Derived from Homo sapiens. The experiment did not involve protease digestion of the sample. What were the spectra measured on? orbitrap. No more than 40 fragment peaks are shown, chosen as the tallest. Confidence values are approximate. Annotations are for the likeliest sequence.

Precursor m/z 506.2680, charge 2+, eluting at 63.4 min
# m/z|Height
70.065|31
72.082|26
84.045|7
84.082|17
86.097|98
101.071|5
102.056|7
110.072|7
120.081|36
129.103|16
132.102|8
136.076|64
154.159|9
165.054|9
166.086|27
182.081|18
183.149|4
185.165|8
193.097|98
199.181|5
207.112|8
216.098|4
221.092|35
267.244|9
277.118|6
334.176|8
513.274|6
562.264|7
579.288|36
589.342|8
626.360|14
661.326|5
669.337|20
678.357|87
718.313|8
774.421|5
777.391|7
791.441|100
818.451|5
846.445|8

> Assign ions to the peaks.
y1+: 166.086
y4+: 579.288
y5+: 678.357
y6+: 791.441
b2+: 221.092
b3+: 334.176
b5+: 589.342
b7+: 846.445
y2-H2O+: 277.118
y4-NH3+: 562.264
y5-NH3+: 661.326
y6-NH3+: 774.421
a2+: 193.097
a7+: 818.451
int VRQE: 513.274
imm. V: 72.082
imm. E-H2O: 84.045
imm. L/I: 86.097
imm. Q: 101.071
imm. E: 102.056
imm. F: 120.081
imm. Y: 136.076

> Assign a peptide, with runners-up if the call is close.
GYLVRQEF
Confidence: 99%

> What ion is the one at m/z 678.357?
m/z 678.357 represents y5+, namely the last 5 residues (VRQEF), charge 1+.

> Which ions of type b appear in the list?
b2, b3, b5 and b7.

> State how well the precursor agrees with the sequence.
Calculation gives m/z 506.2665, hence an error of +2.9 ppm.

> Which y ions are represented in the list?
y1, y4, y5 and y6.